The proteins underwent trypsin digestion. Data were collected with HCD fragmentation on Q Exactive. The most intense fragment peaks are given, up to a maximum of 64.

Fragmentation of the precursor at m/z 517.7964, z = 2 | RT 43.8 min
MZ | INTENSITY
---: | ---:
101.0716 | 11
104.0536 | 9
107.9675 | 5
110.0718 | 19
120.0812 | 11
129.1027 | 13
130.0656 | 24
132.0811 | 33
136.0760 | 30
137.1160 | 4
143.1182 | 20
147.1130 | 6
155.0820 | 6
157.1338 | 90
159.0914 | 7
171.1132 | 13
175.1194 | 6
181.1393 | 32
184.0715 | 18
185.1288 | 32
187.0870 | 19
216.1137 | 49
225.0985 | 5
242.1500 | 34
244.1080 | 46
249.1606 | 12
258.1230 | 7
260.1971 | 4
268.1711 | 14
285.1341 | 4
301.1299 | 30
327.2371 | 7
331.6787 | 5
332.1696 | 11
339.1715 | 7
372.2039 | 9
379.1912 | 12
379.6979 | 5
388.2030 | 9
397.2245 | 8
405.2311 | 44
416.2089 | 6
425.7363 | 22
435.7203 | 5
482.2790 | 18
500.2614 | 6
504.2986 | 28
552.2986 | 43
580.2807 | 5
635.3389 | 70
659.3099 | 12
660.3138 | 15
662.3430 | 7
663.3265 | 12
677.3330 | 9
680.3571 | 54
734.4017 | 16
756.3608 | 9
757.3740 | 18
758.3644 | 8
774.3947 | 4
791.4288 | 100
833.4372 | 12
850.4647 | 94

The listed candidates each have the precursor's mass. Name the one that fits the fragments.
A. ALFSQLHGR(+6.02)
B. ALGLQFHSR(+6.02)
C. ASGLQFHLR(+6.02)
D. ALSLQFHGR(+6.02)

Answer: B
How many b and y ions match? 5 for A, 11 for B, 2 for C and 5 for D.

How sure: very strong, 99%
Peak labels:
181.1393	y1
268.1711	y2
405.2311	y3
552.2986	y4
680.3571	y5
397.2245	y6++
850.4647	y7
425.7363	y7++
482.2790	y8++
185.1288	b2
242.1500	b3
388.2030	y3-NH3
662.3430	y5-H2O
663.3265	y5-NH3
331.6787	y5-H2O++
332.1696	y5-NH3++
833.4372	y7-NH3
157.1338	a2
143.1182	int LG-CO
171.1132	int LG
225.0985	int HS
285.1341	int FH
101.0716	Q immonium
110.0718	H immonium
120.0812	F immonium